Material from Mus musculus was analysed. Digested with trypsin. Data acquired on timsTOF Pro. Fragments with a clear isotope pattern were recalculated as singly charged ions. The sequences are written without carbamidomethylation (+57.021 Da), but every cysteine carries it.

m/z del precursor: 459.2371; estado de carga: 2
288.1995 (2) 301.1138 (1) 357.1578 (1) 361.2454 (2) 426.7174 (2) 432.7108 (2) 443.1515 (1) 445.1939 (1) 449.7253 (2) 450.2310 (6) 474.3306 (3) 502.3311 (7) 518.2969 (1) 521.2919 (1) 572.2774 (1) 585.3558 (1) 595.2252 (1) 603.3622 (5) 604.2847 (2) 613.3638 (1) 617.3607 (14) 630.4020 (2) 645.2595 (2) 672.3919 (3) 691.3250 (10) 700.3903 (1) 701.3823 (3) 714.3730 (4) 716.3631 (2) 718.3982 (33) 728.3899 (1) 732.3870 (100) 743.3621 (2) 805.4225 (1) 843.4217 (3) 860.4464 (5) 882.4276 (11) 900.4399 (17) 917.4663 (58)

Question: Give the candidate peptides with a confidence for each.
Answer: {"GQDDK[hydroxyisobutyryl]IR": "90%"}

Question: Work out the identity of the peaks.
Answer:
ion	m/z
y2	288.20
y3	502.33
y4	617.36
y5	732.39
y6	860.45
b3	301.11
b6	743.36
y5-H2O	714.37
y6-NH3	843.42
p-H2O 2+	450.23
p	917.47
int(DDK[hydroxyisobutyryl])	445.19

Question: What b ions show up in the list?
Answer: b3 and b6.

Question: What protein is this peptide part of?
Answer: EH domain-containing protein 4 (Ehd4, Q9EQP2), residues 212 to 218.

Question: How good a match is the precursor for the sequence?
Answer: Calculated m/z: 459.2380; error: -1.9 ppm.

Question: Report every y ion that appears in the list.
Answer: y2, y3, y4, y5 and y6.